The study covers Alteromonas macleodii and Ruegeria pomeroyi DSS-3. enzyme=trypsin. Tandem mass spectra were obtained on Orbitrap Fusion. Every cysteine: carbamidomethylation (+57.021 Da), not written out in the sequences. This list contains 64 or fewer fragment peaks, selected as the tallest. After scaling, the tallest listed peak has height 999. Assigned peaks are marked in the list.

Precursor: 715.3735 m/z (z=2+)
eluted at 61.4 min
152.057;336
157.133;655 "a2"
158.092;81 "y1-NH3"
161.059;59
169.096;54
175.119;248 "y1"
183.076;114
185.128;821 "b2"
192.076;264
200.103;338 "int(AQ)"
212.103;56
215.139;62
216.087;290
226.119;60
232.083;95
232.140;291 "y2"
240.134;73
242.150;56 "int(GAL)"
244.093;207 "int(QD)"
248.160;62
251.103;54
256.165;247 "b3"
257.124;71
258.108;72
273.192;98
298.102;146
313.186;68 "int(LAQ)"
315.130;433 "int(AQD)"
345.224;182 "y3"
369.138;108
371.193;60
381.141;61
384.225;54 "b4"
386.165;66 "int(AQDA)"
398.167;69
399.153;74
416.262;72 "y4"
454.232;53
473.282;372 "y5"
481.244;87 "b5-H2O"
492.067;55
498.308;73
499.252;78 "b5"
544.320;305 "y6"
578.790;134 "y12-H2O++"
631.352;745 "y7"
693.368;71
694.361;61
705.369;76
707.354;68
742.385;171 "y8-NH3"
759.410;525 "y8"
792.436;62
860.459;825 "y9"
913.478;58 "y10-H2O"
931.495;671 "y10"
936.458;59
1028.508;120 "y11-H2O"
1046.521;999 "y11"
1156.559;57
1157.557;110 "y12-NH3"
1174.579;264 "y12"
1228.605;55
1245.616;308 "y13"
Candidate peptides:
1) ALAQDATQSAGALGR: confident
PTMs: none
Calculated mass: 1428.7321 Da
Bonds covered: 13 of 14
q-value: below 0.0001